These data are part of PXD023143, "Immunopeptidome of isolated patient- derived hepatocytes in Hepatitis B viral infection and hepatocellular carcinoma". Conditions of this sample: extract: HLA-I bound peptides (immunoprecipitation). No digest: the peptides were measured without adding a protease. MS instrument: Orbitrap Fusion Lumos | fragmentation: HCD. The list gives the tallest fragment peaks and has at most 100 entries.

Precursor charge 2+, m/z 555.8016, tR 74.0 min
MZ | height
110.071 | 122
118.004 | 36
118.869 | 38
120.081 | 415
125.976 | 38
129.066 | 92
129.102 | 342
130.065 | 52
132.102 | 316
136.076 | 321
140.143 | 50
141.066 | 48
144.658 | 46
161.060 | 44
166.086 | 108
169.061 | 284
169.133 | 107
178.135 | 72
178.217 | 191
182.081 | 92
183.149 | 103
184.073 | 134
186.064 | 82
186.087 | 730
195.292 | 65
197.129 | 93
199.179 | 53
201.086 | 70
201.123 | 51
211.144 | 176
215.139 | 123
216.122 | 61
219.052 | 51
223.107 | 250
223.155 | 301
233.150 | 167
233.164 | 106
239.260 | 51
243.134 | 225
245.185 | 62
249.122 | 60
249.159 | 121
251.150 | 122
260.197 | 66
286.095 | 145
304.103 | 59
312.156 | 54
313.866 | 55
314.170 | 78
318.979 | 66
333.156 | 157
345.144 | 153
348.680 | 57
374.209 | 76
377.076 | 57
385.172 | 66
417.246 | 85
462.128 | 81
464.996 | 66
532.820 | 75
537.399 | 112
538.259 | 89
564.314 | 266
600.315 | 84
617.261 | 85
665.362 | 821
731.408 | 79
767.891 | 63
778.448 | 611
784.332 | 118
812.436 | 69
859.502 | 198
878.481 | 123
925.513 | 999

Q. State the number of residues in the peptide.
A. It has 9 residues.

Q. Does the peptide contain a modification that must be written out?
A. Modifications to report: none.

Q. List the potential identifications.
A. GQFLTFREI, 0.99

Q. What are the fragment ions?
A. 925.513 (y_7), 665.362 (y_5), 186.087 (b_2), 778.448 (y_6), 120.081 (imm. F), 132.102 (y_1), 169.061 (b_2-NH3), 564.314 (y_4), 243.134 (y_2-H2O), 333.156 (b_3), 215.139 (internal-LT), 197.129 (internal-LT-H2O), 417.246 (y_3), 249.122 (internal-TF)

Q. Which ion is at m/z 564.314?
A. The peak at m/z 564.314 comes from y_4, that is, the last 4 residues (FREI), charge 1+.

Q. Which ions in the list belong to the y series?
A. y1, y3, y4, y5, y6 and y7.